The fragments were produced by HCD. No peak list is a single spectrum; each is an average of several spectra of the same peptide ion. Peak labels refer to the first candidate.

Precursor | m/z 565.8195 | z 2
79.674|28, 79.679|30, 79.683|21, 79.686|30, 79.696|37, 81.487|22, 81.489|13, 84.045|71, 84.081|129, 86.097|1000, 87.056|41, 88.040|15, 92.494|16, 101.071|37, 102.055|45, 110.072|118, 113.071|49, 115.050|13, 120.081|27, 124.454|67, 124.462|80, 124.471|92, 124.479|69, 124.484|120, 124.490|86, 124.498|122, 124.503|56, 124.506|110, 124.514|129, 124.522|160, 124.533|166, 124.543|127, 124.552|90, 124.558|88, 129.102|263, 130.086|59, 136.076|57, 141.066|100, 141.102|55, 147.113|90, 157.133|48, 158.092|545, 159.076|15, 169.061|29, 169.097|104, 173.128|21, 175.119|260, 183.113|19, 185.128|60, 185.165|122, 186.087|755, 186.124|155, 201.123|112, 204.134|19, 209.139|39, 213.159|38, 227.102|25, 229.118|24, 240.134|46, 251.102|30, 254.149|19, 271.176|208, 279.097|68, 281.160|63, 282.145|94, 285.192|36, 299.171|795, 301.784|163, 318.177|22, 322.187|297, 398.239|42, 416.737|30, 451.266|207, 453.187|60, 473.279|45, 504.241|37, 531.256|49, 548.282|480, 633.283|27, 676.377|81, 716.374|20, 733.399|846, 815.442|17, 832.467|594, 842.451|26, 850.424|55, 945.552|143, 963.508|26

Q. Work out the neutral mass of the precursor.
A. A neutral mass of 1129.624 Da follows from (m/z − 1.00728) × 2.

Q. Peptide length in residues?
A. Peptide length = 10 residues.

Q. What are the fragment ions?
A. Imm-E-18 = 84.05; Imm-K-17 = 84.08; Imm-L/I = 86.10; a1 = 87.06; Imm-E = 102.06; Imm-F = 120.08; internal-AL-28 = 157.13; a2 = 158.09; b2-17 = 169.06; y1 = 175.12; internal-AL = 185.13; internal-LV-28 = 185.17; b2 = 186.09; internal-GK = 186.12; internal-LV = 213.16; internal-PE = 227.10; a3 = 271.18; b3-18 = 281.16; b3-17 = 282.15; internal-VGK = 285.19; b3 = 299.17; y2 = 322.19; b4 = 398.24; y7(2+) = 416.74; y8(2+) = 473.28; y4-17 = 531.26; y4 = 548.28; y5 = 676.38; y6-17 = 716.37; y6 = 733.40; y7-17 = 815.44; y7 = 832.47; y8 = 945.55

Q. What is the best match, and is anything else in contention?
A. NALVGKPEFR
Confidence: confident, 99%
Alternative assignments: none

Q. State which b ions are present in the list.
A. b2, b3 and b4.

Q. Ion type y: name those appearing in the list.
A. y1, y2, y4, y5, y6, y7 and y8.

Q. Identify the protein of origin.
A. Intermembrane phospholipid transport system permease protein MlaE (mlaE, P64606), residues 29 to 38.